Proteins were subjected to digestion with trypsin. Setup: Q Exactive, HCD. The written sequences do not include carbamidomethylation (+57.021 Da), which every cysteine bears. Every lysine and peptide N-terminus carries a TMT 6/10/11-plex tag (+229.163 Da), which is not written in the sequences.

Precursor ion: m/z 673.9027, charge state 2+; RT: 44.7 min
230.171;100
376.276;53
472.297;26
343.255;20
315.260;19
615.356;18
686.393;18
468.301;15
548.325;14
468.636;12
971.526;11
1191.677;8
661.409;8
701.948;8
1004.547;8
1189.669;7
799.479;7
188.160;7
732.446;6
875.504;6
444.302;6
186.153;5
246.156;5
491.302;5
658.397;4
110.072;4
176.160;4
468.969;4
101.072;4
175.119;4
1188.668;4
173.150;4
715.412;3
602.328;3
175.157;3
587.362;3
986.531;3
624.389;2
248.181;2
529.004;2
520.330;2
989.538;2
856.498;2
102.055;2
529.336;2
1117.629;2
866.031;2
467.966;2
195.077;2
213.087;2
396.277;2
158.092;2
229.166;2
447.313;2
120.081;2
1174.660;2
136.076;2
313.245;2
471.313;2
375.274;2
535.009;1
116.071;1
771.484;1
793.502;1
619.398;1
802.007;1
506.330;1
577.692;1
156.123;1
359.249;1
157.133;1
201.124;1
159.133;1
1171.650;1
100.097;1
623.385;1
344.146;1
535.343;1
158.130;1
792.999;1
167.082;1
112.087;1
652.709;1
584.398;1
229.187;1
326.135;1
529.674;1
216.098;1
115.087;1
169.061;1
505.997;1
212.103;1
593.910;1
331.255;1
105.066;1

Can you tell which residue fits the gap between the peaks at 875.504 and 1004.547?
The gap equals 129.043 and corresponds to glutamate (E), which has a residue mass of 129.043.

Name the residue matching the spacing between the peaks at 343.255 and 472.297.
Observed 129.042, residue mass 129.043, matched to glutamate (E).

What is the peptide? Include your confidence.
IEE(+14.02)ALGDK
Assignment confidence: 90%

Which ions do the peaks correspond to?
230.17 whole tag, 376.28 y1, 472.30 b2, 343.26 b1, 315.26 a1, 615.36 b3, 686.39 b4, 548.33 y3, 971.53 b7, 661.41 y4, 1004.55 y7, 799.48 b5, 732.45 y5, 875.50 y6, 444.30 a2, 491.30 y2, 658.40 a4, 587.36 a3, 986.53 y7-H2O, 856.50 b6, 102.06 E immonium, 771.48 a5, 359.25 y1-NH3, 344.15 int. EE(+14.02)A, 326.14 int. EE(+14.02)A-H2O

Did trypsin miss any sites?
No, none.

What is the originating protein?
Beta-enolase (Eno3, P21550), residues 413 to 420.

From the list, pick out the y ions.
y1, y2, y3, y4, y5, y6 and y7.

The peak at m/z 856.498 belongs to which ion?
The m/z 856.498 peak is b6, meaning the first 6 residues (IEEALG), charge 1+.